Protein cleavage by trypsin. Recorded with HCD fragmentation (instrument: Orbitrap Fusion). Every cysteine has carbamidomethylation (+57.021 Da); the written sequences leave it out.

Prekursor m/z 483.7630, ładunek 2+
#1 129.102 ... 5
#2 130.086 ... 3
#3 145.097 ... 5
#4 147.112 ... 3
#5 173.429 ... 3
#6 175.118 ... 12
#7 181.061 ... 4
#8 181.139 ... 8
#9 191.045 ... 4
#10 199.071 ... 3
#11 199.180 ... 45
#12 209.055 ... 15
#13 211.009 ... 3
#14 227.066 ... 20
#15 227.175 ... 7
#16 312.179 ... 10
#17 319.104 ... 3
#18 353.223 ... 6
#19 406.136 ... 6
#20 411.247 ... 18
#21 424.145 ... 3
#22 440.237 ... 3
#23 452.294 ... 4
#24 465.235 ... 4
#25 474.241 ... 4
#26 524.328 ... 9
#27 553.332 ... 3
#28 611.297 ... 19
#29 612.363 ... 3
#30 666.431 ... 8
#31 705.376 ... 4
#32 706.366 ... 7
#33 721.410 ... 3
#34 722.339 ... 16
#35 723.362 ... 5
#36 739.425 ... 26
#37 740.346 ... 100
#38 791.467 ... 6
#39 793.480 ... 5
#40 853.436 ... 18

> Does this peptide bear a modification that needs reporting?
Yes, this peptide has a heavy SILAC label on R8.

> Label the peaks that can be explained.
y6 740.346, a2 199.180, y7 853.436, y6-H2O 722.339, y1 181.139, b2 227.175, y3 353.223, y4-NH3 465.235

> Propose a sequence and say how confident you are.
#1 LIEEETAR[Label:13C(6)]: 99%

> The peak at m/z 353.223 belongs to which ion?
The peak at m/z 353.223 is assigned to y3, which represents the last 3 residues (TAR), charge 1+.

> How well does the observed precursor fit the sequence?
Calculated m/z 483.7635 implies an error of -1.1 ppm.

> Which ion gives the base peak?
For m/z 740.346, the assignment is y6: the last 6 residues (EEETAR), charge 1+.